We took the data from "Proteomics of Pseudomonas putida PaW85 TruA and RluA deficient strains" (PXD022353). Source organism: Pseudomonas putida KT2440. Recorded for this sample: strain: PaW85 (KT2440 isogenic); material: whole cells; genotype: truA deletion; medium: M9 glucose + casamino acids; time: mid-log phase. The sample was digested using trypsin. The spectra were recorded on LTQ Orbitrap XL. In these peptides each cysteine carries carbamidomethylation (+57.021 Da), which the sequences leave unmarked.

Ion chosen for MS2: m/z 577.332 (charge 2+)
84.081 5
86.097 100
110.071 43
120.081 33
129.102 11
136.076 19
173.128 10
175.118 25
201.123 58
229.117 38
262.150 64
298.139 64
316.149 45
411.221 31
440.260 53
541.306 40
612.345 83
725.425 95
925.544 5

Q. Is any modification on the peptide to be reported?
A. Nope.

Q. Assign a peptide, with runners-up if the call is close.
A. DLSIIATPPAR
Chance of being right: 85%
Could also be: DISIIATPPAR (prob. 10%)
Leucine and isoleucine cannot be told apart here.

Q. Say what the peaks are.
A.
  86.097 immonium L/I
  175.118 y1
  201.123 a2
  229.117 b2
  262.150 y5-H2O++
  298.139 b3-H2O
  316.149 b3
  411.221 b4-H2O
  440.260 y4
  541.306 y5
  612.345 y6
  725.425 y7
  925.544 y9

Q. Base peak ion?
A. The ion at m/z 86.097 is immonium L/I, corresponding to the immonium ion of leucine or isoleucine.

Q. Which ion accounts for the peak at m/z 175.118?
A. The signal at m/z 175.118 is annotated y1: the last residue (R), charge 1+.

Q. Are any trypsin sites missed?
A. It has none.

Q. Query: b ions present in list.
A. b2 and b3.